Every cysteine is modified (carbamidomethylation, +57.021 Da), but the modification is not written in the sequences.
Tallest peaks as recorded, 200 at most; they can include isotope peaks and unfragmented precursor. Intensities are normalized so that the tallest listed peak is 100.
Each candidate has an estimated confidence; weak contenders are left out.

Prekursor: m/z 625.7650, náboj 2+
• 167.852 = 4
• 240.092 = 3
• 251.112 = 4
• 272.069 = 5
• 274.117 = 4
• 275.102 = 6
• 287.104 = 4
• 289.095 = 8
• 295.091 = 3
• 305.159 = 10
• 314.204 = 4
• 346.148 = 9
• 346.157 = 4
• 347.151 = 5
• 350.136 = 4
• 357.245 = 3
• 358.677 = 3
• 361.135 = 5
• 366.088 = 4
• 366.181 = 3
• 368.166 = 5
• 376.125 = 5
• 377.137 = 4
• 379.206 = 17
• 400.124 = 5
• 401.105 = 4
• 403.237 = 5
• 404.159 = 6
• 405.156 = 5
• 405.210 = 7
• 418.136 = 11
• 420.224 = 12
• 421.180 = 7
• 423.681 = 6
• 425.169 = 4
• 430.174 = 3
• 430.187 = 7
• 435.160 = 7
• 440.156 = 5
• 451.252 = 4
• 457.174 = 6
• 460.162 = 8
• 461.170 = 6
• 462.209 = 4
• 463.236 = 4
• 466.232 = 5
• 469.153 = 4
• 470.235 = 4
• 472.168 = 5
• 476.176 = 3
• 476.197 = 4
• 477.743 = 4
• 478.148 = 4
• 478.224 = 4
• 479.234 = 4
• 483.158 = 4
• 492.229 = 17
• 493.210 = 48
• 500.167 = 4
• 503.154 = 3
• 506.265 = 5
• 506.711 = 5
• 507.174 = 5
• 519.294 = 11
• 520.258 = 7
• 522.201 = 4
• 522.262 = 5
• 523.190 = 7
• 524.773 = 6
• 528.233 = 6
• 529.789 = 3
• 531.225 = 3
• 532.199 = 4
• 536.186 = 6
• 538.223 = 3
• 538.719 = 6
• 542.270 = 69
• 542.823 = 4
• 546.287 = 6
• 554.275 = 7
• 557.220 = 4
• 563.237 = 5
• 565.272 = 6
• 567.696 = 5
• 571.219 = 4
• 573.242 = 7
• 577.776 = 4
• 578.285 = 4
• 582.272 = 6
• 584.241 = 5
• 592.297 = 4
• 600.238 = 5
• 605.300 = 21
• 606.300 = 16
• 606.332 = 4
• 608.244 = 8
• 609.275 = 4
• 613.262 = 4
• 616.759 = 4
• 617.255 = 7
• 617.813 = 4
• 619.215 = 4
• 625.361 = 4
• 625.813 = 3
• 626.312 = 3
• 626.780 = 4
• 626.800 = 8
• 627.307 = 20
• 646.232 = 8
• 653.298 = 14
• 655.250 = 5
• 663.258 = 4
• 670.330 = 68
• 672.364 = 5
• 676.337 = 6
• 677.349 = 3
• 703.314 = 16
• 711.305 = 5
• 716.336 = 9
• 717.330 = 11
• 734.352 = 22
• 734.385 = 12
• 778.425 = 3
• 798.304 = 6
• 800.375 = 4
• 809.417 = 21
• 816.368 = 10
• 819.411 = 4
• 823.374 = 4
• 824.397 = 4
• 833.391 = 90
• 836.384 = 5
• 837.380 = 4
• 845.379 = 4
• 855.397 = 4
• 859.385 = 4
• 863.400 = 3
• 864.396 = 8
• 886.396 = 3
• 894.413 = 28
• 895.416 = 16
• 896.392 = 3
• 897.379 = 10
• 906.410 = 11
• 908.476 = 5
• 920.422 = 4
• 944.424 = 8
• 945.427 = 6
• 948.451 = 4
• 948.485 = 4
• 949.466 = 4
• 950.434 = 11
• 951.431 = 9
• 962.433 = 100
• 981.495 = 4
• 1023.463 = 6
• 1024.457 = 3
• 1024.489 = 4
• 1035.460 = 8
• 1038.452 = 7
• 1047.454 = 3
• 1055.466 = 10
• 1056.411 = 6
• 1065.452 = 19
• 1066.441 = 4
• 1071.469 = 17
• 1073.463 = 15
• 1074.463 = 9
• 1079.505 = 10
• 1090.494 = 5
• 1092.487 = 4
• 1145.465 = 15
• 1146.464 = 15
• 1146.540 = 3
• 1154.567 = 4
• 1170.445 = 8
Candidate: CQEYQYGFR
Match confidence: firm, 99%
Monoisotopic mass: 1249.5186 Da; Bonds covered: 6 of 8; Precursor neutral mass: 1249.515 Da
Explained peaks:
379.206: y3
542.270: y4
670.330: y5
833.391: y6
962.433: y7
1090.494: y8
289.095: b2
418.136: b3
305.159: y2-17
653.298: y5-17
816.368: y6-17
944.424: y7-18
1073.463: y8-17
272.069: b2-17
400.124: b3-18
616.759: precursor-18^2+
617.255: precursor-17^2+
945.427: y7-18 iso1
1074.463: y8-17 iso1

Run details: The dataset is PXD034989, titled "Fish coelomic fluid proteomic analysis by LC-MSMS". Digestion was done with trypsin. Recorded on timsTOF Pro.